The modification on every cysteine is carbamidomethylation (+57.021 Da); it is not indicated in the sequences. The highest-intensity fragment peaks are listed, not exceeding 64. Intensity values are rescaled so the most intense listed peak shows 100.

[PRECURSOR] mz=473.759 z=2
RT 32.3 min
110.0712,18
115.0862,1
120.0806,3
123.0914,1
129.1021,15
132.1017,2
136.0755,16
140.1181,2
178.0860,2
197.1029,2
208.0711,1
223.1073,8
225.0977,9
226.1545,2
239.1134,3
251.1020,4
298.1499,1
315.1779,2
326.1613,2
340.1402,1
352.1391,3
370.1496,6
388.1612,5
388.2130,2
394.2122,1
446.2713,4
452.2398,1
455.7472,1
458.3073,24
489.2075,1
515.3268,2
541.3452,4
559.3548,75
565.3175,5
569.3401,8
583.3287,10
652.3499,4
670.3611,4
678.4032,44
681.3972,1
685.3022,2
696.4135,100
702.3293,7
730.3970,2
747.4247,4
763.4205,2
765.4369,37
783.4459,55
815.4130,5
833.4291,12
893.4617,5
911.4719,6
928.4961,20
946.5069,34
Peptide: YSHTGRII [very high]
Modified residues: none | Matched intensity: 78% | Cleavages seen: 6 of 7 | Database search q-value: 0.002 | Protein: Endoplasmic reticulum-Golgi intermediate compartment protein 1 (ERGIC1, Q969X5) | Protein positions: 219-226 | Measured neutral mass: 945.503 Da
Peak identities:
110.0712,18 <immonium H>
115.0862,1 <?>
120.0806,3 <?>
123.0914,1 <?>
129.1021,15 <?>
132.1017,2 <y1>
136.0755,16 <immonium Y>
140.1181,2 <?>
178.0860,2 <?>
197.1029,2 <int SH-CO>
208.0711,1 <?>
223.1073,8 <a2>
225.0977,9 <int SH>
226.1545,2 <?>
239.1134,3 <int HT>
251.1020,4 <b2>
298.1499,1 <?>
315.1779,2 <int TGR>
326.1613,2 <?>
340.1402,1 <?>
352.1391,3 <?>
370.1496,6 <b3-H2O>
388.1612,5 <b3>
388.2130,2 <?>
394.2122,1 <?>
446.2713,4 <?>
452.2398,1 <?>
455.7472,1 <?>
458.3073,24 <y4>
489.2075,1 <b4>
515.3268,2 <?>
541.3452,4 <y5-H2O>
559.3548,75 <y5>
565.3175,5 <?>
569.3401,8 <?>
583.3287,10 <?>
652.3499,4 <?>
670.3611,4 <?>
678.4032,44 <y6-H2O>
681.3972,1 <?>
685.3022,2 <b6-NH3>
696.4135,100 <y6>
702.3293,7 <b6>
730.3970,2 <?>
747.4247,4 <?>
763.4205,2 <?>
765.4369,37 <y7-H2O>
783.4459,55 <y7>
815.4130,5 <b7>
833.4291,12 <?>
893.4617,5 <?>
911.4719,6 <?>
928.4961,20 <?>
946.5069,34 <precursor>

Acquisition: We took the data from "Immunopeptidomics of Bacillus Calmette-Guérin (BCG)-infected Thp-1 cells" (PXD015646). Experimental condition: organism: Homo sapiens infected with Mycobacterium bovis BCG; strain: THP-1; material: macrophage-like cells (PMA-differentiated); treatment: infection with BCG-GFP; extract: HLA class I-bound peptides (W6/32 immunoprecipitation); fraction: pooled even HPLC fractions. Sample preparation did not include digestion with a protease. Acquired on Orbitrap Fusion Lumos.